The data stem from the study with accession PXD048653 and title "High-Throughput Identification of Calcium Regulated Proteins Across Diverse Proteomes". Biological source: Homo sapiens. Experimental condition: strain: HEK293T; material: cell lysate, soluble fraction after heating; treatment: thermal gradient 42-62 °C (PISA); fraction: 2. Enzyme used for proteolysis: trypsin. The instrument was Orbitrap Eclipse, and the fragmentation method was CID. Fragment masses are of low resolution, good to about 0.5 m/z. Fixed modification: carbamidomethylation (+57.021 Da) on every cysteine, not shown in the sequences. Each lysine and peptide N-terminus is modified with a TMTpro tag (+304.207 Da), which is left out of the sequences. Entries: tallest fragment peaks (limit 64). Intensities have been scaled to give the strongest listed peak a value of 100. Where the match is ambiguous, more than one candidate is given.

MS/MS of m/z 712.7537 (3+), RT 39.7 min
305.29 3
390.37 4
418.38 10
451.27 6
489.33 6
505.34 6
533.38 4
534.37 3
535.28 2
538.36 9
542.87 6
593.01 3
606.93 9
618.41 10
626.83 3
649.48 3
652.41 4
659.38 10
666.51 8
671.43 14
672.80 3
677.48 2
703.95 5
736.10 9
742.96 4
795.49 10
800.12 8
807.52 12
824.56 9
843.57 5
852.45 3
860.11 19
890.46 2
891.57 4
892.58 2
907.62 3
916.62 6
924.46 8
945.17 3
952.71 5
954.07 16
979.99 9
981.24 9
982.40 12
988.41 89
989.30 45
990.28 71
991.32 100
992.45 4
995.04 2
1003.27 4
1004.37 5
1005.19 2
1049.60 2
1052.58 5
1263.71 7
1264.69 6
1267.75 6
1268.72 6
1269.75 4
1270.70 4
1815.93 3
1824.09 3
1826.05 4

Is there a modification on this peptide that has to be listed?
The answer is no.

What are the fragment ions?
451.27 -> y1, 538.36 -> y2, 666.51 -> y3, 795.49 -> y4, 924.46 -> y5, 1052.58 -> y6, 742.96 -> y7^2, 824.56 -> y8^2, 860.11 -> y9^2, 418.38 -> b1, 489.33 -> b2, 652.41 -> b3, 542.87 -> b4^2, 606.93 -> b5^2, 671.43 -> b6^2, 736.10 -> b7^2, 800.12 -> b8^2, 843.57 -> b9^2, 649.48 -> y3-NH3, 390.37 -> a1

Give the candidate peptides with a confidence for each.
LAYKQEEQSK
Match probability: 0.99
Next best: none in contention

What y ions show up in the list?
y1, y2, y3, y4, y5, y6, y7, y8 and y9.

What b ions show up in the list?
b1, b2, b3, b4, b5, b6, b7, b8 and b9.

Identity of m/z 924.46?
Assignment for m/z 924.46: y5, i.e. the last 5 residues (EEQSK), charge 1+.